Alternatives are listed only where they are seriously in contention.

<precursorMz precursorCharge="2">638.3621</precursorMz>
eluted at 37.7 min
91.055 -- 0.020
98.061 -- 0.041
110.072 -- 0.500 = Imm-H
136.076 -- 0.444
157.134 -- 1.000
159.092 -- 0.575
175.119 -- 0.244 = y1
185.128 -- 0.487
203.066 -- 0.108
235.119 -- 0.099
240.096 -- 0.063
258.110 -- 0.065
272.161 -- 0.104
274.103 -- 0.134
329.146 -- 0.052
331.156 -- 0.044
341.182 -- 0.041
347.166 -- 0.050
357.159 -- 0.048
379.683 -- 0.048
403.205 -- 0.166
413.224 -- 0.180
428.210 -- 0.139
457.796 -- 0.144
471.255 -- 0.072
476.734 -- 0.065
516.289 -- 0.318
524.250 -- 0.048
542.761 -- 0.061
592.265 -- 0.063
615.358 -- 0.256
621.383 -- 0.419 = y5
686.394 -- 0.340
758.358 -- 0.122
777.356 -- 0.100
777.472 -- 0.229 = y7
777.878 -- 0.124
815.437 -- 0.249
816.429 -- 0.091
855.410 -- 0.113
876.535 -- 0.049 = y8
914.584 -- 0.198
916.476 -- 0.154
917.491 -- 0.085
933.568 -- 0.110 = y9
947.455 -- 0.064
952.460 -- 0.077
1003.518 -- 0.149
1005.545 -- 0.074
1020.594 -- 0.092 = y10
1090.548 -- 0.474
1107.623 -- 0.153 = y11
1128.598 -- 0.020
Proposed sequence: APSSGVGVPHVLR
P(correct): 99%
Also possible: none
Mods: none | Calculated mass: 1274.7095 Da | Cleavages seen: 7 of 12 | Source protein: Protein Shroom2 (Shroom2, A2ALU4) | Protein positions: 769-781 | Order not fixed by the main ion series: A1-P2, G7-V8, P9-L12
Probable second peptide in the scan: AISSTEAVLNNR, 2+, precursor 637.84. Ions: b2 185.128, b3 272.161, y3 403.205, y4 516.289, y5 615.358, y6 686.394, y7 815.437, y9 1003.518, y10 1090.548

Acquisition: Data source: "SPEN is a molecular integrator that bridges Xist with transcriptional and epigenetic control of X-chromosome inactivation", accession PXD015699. Sample origin: Mus musculus. The digestion used trypsin. The instrument was Q Exactive HF-X, and the fragmentation method was HCD.